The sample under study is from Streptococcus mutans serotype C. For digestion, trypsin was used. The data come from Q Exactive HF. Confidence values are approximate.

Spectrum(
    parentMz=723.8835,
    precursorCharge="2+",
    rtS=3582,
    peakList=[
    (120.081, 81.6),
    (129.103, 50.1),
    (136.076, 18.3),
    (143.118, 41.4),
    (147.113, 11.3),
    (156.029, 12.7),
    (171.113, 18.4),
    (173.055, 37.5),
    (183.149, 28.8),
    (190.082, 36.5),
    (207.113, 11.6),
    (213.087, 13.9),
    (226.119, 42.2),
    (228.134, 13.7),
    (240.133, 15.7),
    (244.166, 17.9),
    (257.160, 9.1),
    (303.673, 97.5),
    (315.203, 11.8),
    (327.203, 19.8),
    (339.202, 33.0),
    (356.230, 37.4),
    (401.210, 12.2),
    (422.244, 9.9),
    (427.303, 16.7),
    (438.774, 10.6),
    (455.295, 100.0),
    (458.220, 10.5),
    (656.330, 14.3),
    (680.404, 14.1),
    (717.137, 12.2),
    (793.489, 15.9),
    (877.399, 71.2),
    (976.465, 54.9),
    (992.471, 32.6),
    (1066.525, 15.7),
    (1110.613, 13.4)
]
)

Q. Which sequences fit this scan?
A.
1. KQVVPQLTESFNG (99%)

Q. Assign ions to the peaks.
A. 190.082 is y2 +NG, 992.471 is y9, 257.160 is b2 +KQ, 356.230 is b3 +V, 455.295 is b4 +V, 680.404 is b6 +PQ, 793.489 is b7 +L, 1110.613 is b10 +TES, 173.055 is y2-NH3, 877.399 is y8-H2O, 240.133 is b2-NH3, 339.202 is b3-NH3, 438.774 is b8-H2O++, 427.303 is a4, 226.119 is int(PQ), 228.134 is int(QV), 327.203 is int(QVV), 120.081 is immonium F

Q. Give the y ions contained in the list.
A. y2 and y9.

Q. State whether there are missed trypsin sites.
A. 1 altogether: after K1.

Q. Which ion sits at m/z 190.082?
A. It is y2 at m/z 190.082: the last 2 residues (NG), charge 1+.